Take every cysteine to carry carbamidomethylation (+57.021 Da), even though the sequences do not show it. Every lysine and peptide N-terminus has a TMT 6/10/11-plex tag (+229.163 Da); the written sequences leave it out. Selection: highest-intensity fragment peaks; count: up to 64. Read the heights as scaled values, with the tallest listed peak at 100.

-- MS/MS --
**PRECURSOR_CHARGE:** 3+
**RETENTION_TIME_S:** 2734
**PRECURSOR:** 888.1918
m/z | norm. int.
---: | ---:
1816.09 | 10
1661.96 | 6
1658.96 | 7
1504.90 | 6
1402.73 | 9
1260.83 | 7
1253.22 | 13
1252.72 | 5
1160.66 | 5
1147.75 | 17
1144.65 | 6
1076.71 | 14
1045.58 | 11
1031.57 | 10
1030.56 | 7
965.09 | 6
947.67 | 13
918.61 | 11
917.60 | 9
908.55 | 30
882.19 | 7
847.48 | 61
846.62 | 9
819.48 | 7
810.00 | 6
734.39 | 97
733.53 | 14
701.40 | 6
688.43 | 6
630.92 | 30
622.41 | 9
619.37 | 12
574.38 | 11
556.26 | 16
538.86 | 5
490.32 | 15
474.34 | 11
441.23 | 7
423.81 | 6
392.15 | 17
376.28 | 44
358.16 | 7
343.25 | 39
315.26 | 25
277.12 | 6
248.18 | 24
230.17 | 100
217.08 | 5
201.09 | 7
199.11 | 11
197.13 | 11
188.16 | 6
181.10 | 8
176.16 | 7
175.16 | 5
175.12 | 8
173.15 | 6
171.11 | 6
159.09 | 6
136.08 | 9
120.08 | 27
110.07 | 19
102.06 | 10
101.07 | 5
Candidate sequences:
- IFEDIPTLEDLAETLKK, very strong
PTMs: only the fixed ones; Chemical formula: C114[13C]12H207N22[15N]3O36; Bond coverage: 15 of 16; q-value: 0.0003; Protein match: Gamma-interferon-inducible protein 16 (IFI16, Q16666); Protein positions: 68-84; Organism: Homo sapiens
Identified fragments:
* 102.06 = Imm-E
* 120.08 = Imm-F
* 171.11 = int PT-28
* 181.10 = int PT-18
* 199.11 = int PT
* 201.09 = int AE
* 230.17 = cleaved tag
* 277.12 = int FE
* 315.26 = a1
* 343.25 = b1
* 358.16 = int EDI
* 376.28 = y1
* 392.15 = int FED
* 423.81 = y3(2+)
* 441.23 = int PTLE
* 474.34 = y4(2+)
* 490.32 = b2
* 538.86 = y5(2+)
* 556.26 = int PTLED
* 574.38 = y6(2+)
* 619.37 = b3
* 630.92 = y7(2+)
* 688.43 = y8(2+)
* 733.53 = y2
* 734.39 = b4
* 819.48 = a5
* 846.62 = y3
* 847.48 = b5
* 882.19 = prec-18(3+)
* 908.55 = y12(2+)
* 947.67 = y4
* 965.09 = y13(2+)
* 1045.58 = b7
* 1076.71 = y5
* 1147.75 = y6
* 1160.66 = y16(2+)
* 1260.83 = y7
* 1402.73 = b10
* 1504.90 = y9
* 1816.09 = y12

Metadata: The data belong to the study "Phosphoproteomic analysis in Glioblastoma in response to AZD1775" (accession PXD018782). The specimen is from Homo sapiens. The enzyme used for digestion was trypsin. Which fragmentation method? HCD.